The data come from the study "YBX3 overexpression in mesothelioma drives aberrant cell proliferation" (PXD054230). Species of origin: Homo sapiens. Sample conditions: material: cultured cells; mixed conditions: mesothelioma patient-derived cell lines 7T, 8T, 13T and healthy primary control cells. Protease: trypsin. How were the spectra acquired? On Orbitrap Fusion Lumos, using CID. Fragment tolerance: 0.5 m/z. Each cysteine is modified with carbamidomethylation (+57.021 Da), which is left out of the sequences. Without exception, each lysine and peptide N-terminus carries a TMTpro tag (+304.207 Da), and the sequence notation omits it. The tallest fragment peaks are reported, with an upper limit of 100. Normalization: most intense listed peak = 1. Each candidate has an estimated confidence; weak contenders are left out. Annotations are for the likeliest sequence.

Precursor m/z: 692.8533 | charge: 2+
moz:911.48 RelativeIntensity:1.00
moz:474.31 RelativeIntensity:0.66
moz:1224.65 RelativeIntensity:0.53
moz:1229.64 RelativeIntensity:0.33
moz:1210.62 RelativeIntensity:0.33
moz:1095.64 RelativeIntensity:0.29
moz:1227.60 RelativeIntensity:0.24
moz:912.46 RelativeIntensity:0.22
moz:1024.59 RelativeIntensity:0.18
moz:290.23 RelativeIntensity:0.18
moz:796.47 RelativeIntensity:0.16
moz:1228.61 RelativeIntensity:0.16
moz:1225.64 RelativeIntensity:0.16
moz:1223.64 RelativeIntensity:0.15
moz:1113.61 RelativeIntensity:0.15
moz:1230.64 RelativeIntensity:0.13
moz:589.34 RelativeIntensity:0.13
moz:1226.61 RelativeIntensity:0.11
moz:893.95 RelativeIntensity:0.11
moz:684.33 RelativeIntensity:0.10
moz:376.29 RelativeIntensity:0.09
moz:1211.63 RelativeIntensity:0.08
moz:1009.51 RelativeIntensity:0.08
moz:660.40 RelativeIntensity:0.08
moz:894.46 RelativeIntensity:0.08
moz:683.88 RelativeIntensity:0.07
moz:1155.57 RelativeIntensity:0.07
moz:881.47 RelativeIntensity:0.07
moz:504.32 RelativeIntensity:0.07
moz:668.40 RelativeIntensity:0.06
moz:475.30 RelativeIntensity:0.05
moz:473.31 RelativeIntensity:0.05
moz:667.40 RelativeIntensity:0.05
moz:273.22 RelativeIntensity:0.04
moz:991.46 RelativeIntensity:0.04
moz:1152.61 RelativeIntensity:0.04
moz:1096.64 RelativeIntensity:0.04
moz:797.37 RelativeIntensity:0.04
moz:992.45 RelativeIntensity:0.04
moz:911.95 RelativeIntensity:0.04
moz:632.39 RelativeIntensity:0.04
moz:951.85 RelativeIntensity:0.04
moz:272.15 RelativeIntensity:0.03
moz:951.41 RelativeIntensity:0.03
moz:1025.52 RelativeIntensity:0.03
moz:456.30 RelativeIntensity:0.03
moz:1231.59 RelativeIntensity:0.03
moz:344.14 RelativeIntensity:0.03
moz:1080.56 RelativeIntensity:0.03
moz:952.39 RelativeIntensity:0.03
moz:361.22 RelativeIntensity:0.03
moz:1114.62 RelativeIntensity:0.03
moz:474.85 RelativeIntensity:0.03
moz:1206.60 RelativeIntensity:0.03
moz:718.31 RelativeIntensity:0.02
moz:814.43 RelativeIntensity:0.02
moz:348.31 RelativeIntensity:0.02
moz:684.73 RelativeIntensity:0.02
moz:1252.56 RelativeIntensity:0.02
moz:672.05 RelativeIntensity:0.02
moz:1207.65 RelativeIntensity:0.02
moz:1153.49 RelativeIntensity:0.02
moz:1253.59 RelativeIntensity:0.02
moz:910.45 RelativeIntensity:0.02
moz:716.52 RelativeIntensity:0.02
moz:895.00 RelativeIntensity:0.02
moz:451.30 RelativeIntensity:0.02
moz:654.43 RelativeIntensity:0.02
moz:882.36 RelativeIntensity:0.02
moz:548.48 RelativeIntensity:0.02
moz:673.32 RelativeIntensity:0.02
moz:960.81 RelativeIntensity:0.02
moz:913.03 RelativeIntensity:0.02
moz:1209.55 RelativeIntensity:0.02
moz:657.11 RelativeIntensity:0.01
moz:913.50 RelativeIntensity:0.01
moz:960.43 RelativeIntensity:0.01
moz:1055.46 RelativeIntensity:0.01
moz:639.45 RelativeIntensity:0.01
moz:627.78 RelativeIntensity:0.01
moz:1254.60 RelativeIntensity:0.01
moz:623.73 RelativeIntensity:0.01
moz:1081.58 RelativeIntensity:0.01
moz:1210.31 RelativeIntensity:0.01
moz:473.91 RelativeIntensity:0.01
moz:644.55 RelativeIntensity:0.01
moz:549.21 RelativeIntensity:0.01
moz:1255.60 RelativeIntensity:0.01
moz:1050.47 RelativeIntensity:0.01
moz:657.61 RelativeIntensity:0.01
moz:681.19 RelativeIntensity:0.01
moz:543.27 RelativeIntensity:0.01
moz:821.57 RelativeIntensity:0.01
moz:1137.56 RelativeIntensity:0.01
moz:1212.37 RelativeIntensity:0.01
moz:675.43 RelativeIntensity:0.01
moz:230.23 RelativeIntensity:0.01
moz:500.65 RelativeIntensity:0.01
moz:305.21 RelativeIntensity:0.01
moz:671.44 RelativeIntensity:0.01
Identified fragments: 911.48 b5, 474.31 y4, 1210.62 b8, 1095.64 b7, 1024.59 b6, 290.23 y2, 796.47 b4, 589.34 y5, 376.29 b1, 1211.63 b8 isotope, 1009.51 y8, 894.46 b5-NH3, 683.88 precursor-H2O++, 881.47 y7, 504.32 b2, 667.40 b3, 273.22 y2-NH3, 991.46 y8-H2O, 1096.64 b7 isotope, 797.37 b4 isotope, 272.15 y2-H2O, 1025.52 b6 isotope, 456.30 y4-H2O, 344.14 y3-NH3, 361.22 y3, 718.31 y6, 348.31 a1, 882.36 y7 isotope
Suggested sequence: AQYEDIAN[+0.9840]R - confident, 98%
Modified residues: deamidation on N8
Chemical formula: C53[13C]7H94N14[15N]2O21
Theoretical neutral mass: 1383.6955 Da
Error: -2.5 ppm
Intensity explained: 51%
Backbone bonds with an ion: 8 of 8
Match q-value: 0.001
Order not shown by the fragments: none